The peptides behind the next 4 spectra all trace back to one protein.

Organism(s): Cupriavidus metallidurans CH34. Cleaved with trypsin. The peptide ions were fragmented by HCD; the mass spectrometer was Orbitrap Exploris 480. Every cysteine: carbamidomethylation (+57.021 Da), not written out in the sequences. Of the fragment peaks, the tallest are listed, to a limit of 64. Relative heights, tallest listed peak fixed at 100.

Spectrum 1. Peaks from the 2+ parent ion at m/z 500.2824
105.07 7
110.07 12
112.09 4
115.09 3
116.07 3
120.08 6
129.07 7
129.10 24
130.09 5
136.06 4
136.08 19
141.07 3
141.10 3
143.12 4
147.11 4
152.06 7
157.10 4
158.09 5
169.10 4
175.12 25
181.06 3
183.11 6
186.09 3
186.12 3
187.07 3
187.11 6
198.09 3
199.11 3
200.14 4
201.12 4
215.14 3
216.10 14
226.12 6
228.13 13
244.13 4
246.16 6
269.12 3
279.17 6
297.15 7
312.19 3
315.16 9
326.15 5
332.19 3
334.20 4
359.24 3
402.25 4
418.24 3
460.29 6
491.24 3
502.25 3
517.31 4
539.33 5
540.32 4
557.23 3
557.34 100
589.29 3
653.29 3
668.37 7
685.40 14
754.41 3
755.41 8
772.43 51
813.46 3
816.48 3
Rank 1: AGVSQPTIAR [99%]
Peak identities: 175.12 [y1 +R], 246.16 [y2 +A], 359.24 [y3 +I], 460.29 [y4 +T], 557.34 [y5 +P], 279.17 [y5++], 685.40 [y6 +Q], 772.43 [y7 +S], 129.07 [b2 +AG], 228.13 [b3 +V], 315.16 [b4 +S], 754.41 [b8], 158.09 [y1-NH3], 539.33 [y5-H2O], 540.32 [y5-NH3], 668.37 [y6-NH3], 334.20 [y6-H2O++], 755.41 [y7-NH3], 297.15 [b4-H2O], 200.14 [a3], 129.10 [int. GV-CO], 157.10 [int. GV], 169.10 [int. VS-H2O], 187.11 [int. VS], 198.09 [int. SQ-H2O], 199.11 [int. PT], 215.14 [int. TI], 216.10 [int. SQ], 226.12 [int. QP], 244.13 [int. GVS], 312.19 [int. PTI], 112.09 [imm(R-NH3)]

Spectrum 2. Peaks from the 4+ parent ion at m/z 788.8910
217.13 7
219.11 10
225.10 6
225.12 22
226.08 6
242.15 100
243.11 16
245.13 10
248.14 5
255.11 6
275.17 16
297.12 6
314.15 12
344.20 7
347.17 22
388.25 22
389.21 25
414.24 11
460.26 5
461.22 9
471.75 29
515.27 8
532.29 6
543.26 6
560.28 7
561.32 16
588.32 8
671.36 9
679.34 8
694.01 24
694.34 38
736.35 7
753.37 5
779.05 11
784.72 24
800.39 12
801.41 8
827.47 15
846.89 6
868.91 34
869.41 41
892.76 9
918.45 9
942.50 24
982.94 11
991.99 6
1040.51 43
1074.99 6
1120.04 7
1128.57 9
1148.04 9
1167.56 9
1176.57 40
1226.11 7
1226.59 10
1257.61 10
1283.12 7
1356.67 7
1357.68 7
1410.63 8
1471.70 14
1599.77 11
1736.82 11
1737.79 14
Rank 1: LQFAQNVGGGTPFVHQDVEADDRPADIAGK [99%]
Peak identities: 275.17 [y3 +AGK], 388.25 [y4 +I], 671.36 [y7 +PAD], 827.47 [y8 +R], 414.24 [y8++], 942.50 [y9 +D], 471.75 [y9++], 1128.57 [y11 +AD], 1257.61 [y12 +E], 1356.67 [y13 +V], 1471.70 [y14 +D], 736.35 [y14++], 1599.77 [y15 +Q], 800.39 [y15++], 1736.82 [y16 +H], 868.91 [y16++], 918.45 [y17++ +V], 991.99 [y18++ +F], 1040.51 [y19++ +P], 694.01 [y19+++], 1148.04 [y22++ +GGT], 1176.57 [y23++ +G], 784.72 [y23+++], 1226.11 [y24++ +V], 1283.12 [y25++ +N], 242.15 [b2 +LQ], 389.21 [b3 +F], 460.26 [b4 +A], 588.32 [b5 +Q], 1167.56 [y23-H2O++], 225.12 [b2-NH3], 217.13 [int. PF-CO], 219.11 [int. FA], 243.11 [int. QN], 245.13 [int. PF], 314.15 [int. AQN], 344.20 [int. PFV], 347.17 [int. QFA], 461.22 [int. FAQN], 694.34 [y19+++ isotope], 869.41 [y16++ isotope], 1357.68 [y13 isotope]

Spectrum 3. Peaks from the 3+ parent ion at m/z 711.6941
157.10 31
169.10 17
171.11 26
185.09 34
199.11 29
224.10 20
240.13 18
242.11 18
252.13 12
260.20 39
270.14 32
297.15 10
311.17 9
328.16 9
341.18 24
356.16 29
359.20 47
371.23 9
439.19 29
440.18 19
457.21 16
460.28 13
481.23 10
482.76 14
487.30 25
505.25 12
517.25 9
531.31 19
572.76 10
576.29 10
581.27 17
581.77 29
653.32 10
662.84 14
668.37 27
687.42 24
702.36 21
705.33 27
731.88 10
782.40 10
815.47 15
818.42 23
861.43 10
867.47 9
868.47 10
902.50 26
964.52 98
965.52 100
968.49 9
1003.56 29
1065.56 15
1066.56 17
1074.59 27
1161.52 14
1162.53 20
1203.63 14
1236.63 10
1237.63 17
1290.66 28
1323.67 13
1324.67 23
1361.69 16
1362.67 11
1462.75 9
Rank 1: TPAAASATTASEATSQSIKPSR [99%]
Peak identities: 359.20 [y3 +PSR], 487.30 [y4 +K], 687.42 [y6 +SI], 815.47 [y7 +Q], 902.50 [y8 +S], 1003.56 [y9 +T], 1074.59 [y10 +A], 1203.63 [y11 +E], 1290.66 [y12 +S], 1361.69 [y13 +A], 1462.75 [y14 +T], 731.88 [y14++], 782.40 [y15++ +T], 861.43 [y17++ +SA], 199.11 [b2 +TP], 270.14 [b3 +A], 341.18 [b4 +A], 252.13 [b3-H2O], 653.32 [b8-H2O], 171.11 [a2], 240.13 [int. PAA], 311.17 [int. PAAA]

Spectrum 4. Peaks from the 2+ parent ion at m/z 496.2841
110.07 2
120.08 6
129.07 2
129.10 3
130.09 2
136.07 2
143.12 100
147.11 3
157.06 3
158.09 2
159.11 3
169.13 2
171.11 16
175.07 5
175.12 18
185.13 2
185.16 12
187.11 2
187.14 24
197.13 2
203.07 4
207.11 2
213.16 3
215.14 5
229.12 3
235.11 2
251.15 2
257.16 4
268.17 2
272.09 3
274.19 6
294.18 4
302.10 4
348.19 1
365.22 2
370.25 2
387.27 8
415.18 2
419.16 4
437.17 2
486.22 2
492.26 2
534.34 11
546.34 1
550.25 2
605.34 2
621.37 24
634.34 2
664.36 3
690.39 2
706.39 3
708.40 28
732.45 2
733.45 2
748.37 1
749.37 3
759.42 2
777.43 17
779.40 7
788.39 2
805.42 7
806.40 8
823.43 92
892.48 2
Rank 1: TIATLMSVR [99%]
Peak identities: 175.12 [y1 +R], 274.19 [y2 +V], 492.26 [y4 +MS], 605.34 [y5 +L], 706.39 [y6 +T], 777.43 [y7 +A], 215.14 [b2 +TI], 158.09 [y1-NH3], 257.16 [y2-NH3], 759.42 [y7-H2O], 197.13 [b2-H2O], 268.17 [b3-H2O], 187.14 [a2]
Probably co-isolated: VLDGELAFK, 2+, precursor 496.28. Ions: 147.11 [y1], 213.16 [b2], 294.18 [y2], 365.22 [y3], 664.36 [y6], 779.40 [y7], 892.48 [y8]

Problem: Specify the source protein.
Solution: Transcriptional regulator, RpiR family (yebK, Q1LPJ6).

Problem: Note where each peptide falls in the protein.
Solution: AGVSQPTIAR (42-51), LQFAQNVGGGTPFVHQDVEADDRPADIAGK (66-95), TIATLMSVR (100-108), TPAAASATTASEATSQSIKPSR (287-308).

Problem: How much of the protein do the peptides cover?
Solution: 21% (71 of 338 residues).